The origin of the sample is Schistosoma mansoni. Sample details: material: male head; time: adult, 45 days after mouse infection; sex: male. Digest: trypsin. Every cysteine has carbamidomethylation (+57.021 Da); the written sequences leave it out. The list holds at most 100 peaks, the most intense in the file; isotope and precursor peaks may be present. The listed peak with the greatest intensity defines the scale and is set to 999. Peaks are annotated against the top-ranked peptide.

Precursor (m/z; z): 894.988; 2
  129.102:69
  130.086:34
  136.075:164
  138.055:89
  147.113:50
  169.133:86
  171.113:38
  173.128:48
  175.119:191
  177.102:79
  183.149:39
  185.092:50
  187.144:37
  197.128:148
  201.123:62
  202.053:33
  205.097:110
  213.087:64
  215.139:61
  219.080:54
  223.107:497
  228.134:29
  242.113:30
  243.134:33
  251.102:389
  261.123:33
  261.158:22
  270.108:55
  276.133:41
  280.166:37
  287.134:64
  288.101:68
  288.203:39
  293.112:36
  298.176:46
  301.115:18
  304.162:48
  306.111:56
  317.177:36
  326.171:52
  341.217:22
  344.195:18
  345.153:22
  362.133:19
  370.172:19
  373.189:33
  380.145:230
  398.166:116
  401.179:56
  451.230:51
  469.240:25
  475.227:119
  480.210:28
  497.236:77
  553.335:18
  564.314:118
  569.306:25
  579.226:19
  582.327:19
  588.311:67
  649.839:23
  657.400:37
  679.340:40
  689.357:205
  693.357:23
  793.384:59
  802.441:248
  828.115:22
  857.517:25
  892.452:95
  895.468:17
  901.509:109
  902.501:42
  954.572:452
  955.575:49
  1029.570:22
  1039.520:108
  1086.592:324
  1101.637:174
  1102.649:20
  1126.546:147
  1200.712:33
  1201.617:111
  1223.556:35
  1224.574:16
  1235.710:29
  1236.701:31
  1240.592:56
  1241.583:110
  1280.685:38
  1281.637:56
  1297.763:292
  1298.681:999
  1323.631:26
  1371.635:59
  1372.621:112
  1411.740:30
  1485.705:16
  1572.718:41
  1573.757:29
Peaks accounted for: 175.119: y1; 177.102: a2; 205.097: b2; 276.133: b3; 345.153: b4-18; 657.400: y6; 857.517: y8; 954.572: y9; 955.575: y9 M+1; 1101.637: y10; 1102.649: y10 M+1; 1200.712: y11; 1297.763: y12
Proposed peptides: {"GFASEPVFPSLAALINR": 0.98}
Elemental formula: C83H129N21O23
Calculated mass: 1787.9570 Da
Share of listed intensity explained: 18%
Bonds covered: 9 of 16
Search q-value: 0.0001
Measured neutral mass: 1787.961 Da
Order not fixed by the main ion series: G1-F2, S4-E5, S10-L11, A12-N16